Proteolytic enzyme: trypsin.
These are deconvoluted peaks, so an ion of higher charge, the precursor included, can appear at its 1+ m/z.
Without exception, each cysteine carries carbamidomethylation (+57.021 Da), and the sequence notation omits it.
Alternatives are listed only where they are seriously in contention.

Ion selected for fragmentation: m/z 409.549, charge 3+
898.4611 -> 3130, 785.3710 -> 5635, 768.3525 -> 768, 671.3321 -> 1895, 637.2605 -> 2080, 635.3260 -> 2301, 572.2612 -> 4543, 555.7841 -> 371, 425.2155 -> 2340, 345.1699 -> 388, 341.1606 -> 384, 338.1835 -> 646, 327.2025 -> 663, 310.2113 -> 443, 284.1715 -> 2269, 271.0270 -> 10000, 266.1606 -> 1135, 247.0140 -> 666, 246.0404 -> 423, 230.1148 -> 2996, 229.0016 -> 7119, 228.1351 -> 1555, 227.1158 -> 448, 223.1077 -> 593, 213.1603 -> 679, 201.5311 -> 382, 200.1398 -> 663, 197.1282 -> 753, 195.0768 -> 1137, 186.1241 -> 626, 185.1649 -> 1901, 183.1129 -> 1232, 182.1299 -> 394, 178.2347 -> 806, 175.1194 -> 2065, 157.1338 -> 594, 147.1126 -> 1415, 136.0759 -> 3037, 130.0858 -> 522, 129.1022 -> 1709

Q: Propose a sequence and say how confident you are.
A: TQVLNVCQHK (secure, 99%)

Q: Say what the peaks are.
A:
  129.1022 y1-H2O
  130.0858 y1-NH3
  147.1126 y1
  230.1148 b2
  266.1606 y2-H2O
  284.1715 y2
  327.2025 VLN internal
  572.2612 y4
  671.3321 y5
  768.3525 y6-NH3
  785.3710 y6
  898.4611 y7

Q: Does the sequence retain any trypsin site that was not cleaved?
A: No.

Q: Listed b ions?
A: b2.

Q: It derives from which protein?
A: Golgi apparatus protein 1 isoform X1 (LOC113501494, A0A7E5WCT9, Trichoplusia ni), residues 74 to 83.